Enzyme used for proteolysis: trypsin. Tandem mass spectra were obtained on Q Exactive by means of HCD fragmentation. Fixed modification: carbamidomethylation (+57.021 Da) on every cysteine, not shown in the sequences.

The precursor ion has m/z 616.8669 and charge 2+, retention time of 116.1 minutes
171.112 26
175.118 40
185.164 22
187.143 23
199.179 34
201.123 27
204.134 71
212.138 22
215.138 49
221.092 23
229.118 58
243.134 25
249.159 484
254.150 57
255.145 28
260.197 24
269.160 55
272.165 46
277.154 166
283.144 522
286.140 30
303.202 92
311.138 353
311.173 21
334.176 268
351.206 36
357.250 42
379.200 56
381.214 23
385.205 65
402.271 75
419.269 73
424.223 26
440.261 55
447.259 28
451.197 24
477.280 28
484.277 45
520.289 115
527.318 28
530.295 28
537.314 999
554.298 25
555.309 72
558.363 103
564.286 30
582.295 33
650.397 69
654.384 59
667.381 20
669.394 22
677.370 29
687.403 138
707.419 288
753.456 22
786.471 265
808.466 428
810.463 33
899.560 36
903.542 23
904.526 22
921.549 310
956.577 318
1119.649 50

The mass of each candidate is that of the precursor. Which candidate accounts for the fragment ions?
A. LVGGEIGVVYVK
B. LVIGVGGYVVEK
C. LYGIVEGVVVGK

LYGIVEGVVVGK, candidate C.

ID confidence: almost certain, 99%
Peak labels: 204.134 = y2, 303.202 = y3, 402.271 = y4, 558.363 = y6, 687.403 = y7, 786.471 = y8, 899.560 = y9, 956.577 = y10, 1119.649 = y11, 277.154 = b2, 334.176 = b3, 447.259 = b4, 669.394 = y7-H2O, 249.159 = a2, 286.140 = int(VEG), 385.205 = int(VEGV)
Likely co-fragmented peptide: FYLTGIPPAPR [z=2] - 175.118 = y1, 311.138 = b2, 424.223 = b3, 440.261 = y4, 537.314 = y5, 582.295 = b5, 650.397 = y6, 707.419 = y7, 808.466 = y8, 921.549 = y9